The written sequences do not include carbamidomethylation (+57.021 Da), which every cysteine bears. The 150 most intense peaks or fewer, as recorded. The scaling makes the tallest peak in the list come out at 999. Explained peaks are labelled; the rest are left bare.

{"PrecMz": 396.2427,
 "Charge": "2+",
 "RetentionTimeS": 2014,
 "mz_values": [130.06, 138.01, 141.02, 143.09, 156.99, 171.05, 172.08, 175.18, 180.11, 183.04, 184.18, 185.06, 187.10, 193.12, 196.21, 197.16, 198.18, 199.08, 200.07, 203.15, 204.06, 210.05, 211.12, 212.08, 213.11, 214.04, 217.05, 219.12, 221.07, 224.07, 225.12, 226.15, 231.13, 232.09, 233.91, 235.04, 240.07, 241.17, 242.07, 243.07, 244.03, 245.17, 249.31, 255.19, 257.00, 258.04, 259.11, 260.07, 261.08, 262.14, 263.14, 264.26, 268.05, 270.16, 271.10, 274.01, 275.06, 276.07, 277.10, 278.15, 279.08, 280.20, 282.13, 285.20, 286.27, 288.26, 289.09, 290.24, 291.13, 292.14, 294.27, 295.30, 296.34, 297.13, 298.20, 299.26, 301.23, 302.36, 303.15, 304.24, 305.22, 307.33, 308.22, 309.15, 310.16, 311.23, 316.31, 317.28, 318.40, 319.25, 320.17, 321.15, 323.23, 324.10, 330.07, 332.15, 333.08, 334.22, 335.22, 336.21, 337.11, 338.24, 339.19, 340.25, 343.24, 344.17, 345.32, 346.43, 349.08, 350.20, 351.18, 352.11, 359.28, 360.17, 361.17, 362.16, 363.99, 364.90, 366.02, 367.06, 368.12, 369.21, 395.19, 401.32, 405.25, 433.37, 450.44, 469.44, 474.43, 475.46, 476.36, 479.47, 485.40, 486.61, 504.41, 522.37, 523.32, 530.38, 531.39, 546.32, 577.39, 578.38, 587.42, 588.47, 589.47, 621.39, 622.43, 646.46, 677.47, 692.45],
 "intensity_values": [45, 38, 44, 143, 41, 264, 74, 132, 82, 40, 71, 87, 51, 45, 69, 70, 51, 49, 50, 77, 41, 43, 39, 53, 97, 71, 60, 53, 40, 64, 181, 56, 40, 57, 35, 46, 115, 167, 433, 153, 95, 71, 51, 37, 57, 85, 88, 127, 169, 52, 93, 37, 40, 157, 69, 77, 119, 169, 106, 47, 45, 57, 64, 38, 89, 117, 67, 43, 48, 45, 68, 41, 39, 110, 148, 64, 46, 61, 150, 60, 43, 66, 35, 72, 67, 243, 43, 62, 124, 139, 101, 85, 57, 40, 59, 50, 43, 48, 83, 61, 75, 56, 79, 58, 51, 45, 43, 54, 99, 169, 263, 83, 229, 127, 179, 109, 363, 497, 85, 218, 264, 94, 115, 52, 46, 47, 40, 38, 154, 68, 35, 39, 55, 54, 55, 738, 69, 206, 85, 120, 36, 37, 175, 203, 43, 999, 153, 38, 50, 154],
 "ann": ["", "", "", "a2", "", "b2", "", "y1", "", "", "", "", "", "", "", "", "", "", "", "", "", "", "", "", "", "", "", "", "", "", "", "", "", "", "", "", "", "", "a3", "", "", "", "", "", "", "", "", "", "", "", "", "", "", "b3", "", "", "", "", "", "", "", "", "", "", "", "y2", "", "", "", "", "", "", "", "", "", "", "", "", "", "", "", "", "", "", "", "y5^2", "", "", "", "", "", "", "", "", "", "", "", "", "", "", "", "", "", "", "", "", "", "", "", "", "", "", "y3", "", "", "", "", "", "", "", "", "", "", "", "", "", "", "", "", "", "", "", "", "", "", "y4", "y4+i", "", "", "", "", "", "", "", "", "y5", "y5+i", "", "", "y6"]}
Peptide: VAVYAIR (almost certain)
Explained intensity: 25%
Cleavages seen: 6 of 6
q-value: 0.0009
Organism: Trypanosoma cruzi
Precursor neutral mass: 790.471 Da
Order not shown by the fragments: none

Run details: The biological source of the sample is Trypanosoma cruzi Dm28c. Proteolytic enzyme: trypsin. Instrument | LTQ Orbitrap XL ETD. Expect fragment mass errors of up to 0.5 m/z.